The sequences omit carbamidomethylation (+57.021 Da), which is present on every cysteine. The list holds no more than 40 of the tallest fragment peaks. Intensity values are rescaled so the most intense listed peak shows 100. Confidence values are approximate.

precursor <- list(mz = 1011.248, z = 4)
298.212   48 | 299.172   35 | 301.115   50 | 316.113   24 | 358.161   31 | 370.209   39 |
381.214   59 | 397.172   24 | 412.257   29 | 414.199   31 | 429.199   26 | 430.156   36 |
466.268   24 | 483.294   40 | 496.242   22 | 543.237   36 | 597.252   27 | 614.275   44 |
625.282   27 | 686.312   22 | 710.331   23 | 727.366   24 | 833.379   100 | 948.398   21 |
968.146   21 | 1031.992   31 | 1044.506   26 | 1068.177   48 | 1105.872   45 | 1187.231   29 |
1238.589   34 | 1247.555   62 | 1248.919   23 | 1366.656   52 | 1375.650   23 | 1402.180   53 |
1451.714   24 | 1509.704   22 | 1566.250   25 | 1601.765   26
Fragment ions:
298.212 b3
299.172 int(INA)
301.115 int(NAD)
316.113 int(ADE)
358.161 int(DEL)
381.214 y3
412.257 b4
414.199 int(INAD)
429.199 int(ADEL)
430.156 int(NADE)
466.268 b5-NH3
483.294 b5
496.242 y4
625.282 y5
710.331 b7-NH3
727.366 b7
833.379 y7
968.146 y26+++
1031.992 y17++
1044.506 y28+++
1068.177 y29+++
1105.872 y30+++
1187.231 y32+++
1247.555 y11
1248.919 y34+++
1366.656 y24++
1375.650 y12
1402.180 y25++
1451.714 y26++
1566.250 y28++
1601.765 y29++
Top candidate: ALINADELANDVAGAEALLDRHQEHKGEIDAHEDSFK
Certainty: very likely, 90%
Alternative assignments: none found
Modified residues: none | Chemical formula: C172H269N51O62 | Share of listed intensity explained: 81% | Protein: Spectrin alpha chain, non-erythrocytic 1 (Sptan1, P16546) | Residues: 382-418 | Taxon: Mus musculus | Observed mass: 4040.963 Da

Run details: Organism(s): Mus musculus. Experimental condition: material: whole brain lysate immunoprecipitate; treatment: control IgG IP; extract: gel plug in-gel tryptic digest. Digestion protease: trypsin. MS used: Q Exactive Plus.